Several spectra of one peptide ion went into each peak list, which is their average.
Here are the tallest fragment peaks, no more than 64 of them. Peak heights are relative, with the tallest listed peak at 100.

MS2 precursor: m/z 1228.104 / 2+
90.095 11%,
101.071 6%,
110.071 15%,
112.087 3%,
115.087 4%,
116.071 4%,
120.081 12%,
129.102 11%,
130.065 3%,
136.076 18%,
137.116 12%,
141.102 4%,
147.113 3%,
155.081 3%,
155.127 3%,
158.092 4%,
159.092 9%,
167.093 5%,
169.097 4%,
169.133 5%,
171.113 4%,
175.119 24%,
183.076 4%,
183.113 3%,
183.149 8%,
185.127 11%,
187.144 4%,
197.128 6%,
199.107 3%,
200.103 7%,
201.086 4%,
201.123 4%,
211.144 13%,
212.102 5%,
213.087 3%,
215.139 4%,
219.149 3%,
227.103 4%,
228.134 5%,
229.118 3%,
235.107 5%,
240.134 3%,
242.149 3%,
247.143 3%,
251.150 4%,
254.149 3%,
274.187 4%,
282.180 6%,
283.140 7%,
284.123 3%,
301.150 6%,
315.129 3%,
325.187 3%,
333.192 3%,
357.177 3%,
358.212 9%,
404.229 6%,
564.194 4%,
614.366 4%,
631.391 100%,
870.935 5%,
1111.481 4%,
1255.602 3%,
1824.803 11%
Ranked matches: {"AQTLWDELSRHNEEDPIFVR": "90%"}
Modified residues: none | Molecular formula: C108H163N31O35 | Explained intensity: 63% | Protein match: N-methyl-L-tryptophan oxidase (solA, P40874) | Residues: 67-86 | Order not shown by the fragments: A1-Q2, L4-D6, E7-R10, H11-D15, P16-F18
What each peak is: imm Q (101.071); imm H (110.071); imm R-NH3 (112.087); imm F (120.081); y(1)-NH3 (158.092); imm W (159.092); y(1) (175.119); b(2)-NH3 (183.076); int. LS-H2O (183.113); int. PI-CO (183.149); int. TL-CO (187.144); int. TL-H2O (197.128); b(2) (200.103); int. LS (201.123); int. PI (211.144); int. DP (213.087); int. TL (215.139); int. FV-CO (219.149); int. FV (247.143); y(2) (274.187); b(3)-H2O (283.140); b(3)-NH3 (284.123); b(3) (301.150); int. PIF (358.212); y(3)-NH3 (404.229); y(5)-NH3 (614.366); y(5) (631.391); y(14)(2+) (870.935); y(10) (1255.602); b(15) (1824.803)

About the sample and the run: The sample was sourced from Escherichia coli. Fragmentation: HCD.